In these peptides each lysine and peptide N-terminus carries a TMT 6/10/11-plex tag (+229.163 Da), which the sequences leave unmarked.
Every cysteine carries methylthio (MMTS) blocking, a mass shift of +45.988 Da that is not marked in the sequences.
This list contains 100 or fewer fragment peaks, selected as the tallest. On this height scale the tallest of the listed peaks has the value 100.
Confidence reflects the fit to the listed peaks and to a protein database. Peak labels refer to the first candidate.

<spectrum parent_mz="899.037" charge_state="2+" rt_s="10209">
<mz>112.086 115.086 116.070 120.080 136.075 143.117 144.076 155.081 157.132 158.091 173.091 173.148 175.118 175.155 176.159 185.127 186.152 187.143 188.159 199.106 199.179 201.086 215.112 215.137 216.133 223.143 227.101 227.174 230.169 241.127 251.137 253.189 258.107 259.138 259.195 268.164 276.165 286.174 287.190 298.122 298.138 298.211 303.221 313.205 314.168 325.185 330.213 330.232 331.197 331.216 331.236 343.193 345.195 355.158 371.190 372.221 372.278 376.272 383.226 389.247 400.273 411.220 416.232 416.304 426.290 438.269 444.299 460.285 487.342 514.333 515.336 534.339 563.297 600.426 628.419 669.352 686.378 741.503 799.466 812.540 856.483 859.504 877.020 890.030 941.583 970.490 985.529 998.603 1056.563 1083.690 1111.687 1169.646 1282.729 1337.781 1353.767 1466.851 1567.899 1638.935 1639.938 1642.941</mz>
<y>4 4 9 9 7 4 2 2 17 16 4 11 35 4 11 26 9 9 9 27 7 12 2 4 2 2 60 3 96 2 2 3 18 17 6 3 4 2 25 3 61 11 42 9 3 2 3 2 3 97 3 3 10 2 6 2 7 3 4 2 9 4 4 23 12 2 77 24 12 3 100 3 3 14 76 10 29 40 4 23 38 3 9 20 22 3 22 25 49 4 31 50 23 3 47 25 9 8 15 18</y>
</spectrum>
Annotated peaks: 175.118 y1+, 276.165 y2+, 389.247 y3+, 460.285 y4+, 686.378 y6+, 799.466 y7+, 856.483 y8+, 985.529 y9+, 1056.563 y10+, 1169.646 y11+, 1282.729 y12+, 1353.767 y13+, 1466.851 y14+, 331.216 b1+, 444.299 b2+, 515.336 b3+, 628.419 b4+, 741.503 b5+, 812.540 b6+, 941.583 b7+, 998.603 b8+, 1111.687 b9+, 1337.781 b11+, 158.091 y1-NH3+, 259.138 y2-NH3+, 372.221 y3-NH3+, 669.352 y6-NH3+, 426.290 b2-H2O+, 303.221 a1+, 416.304 a2+, 487.342 a3+, 600.426 a4+, 1083.690 a9+, 890.030 parent-H2O++, 157.132 int(IA-CO), 173.091 int(AE-CO), 185.127 int(IA), 187.143 int(LT-CO), 199.106 int(PE-CO), 199.179 int(II-CO), 201.086 int(AE), 215.137 int(LT), 227.101 int(PE), 227.174 int(II), 258.107 int(AEG), 268.164 int(GIP), 286.174 int(ALT), 298.138 int(PEA), 298.211 int(IAI), 314.168 int(IAE), 371.190 int(IAEG), 411.220 int(IPEA), 112.086 R-NH3 immonium, 230.169 tag ion
Interpretation: TIAIIAEGIPEALTR - very strong, 98%
PTMs: only the fixed ones
Theoretical neutral mass: 1796.0610 Da
Backbone bonds with an ion: 13 of 14

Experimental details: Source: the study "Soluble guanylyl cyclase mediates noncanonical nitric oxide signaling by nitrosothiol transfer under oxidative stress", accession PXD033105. The study covers Mus musculus and Rattus norvegicus. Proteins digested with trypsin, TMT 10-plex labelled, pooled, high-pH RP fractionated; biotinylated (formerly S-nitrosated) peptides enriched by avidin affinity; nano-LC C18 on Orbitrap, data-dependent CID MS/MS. Enzymatic digestion was performed using trypsin. Instrument: Q Exactive HF.